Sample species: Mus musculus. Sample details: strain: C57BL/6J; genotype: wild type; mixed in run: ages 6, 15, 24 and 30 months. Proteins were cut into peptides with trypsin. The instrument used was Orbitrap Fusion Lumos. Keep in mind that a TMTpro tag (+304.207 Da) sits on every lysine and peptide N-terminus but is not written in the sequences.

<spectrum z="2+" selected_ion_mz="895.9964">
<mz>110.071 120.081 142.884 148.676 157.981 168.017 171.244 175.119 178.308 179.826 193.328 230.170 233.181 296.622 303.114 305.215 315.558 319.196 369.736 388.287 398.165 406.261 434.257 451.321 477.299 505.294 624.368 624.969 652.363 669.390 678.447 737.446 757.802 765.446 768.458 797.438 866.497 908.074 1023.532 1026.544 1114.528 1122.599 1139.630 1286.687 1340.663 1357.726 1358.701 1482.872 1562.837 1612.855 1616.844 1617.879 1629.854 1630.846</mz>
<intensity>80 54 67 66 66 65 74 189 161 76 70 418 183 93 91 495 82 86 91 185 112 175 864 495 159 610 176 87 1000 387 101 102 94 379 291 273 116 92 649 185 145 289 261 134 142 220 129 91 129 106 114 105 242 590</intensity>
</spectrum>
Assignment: EAFLEEVW(+31.99)K 90%
Mods: dioxidation on W8; Molecular formula: C71[13C]14H129N13[15N]4O24; Error: +2.0 ppm; Matched intensity: 59%; Cleavages seen: 7 of 8; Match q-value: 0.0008; From protein: Valine--tRNA ligase (Vars1, Q9Z1Q9); Location: 409-417; Protein's organism: Mus musculus; Neutral mass: 1789.978 Da; Residues whose order the peaks leave open: none
What each peak is: 120.081 is F immonium | 305.215 is whole tag | 406.261 is a1 | 434.257 is b1 | 451.321 is y1 | 477.299 is a2 | 505.294 is b2 | 624.368 is a3 | 652.363 is b3 | 669.390 is y2 | 765.446 is b4 | 768.458 is y3 | 1023.532 is b6 | 1026.544 is y5 | 1122.599 is b7 | 1139.630 is y6 | 1286.687 is y7 | 1340.663 is b8 | 1357.726 is y8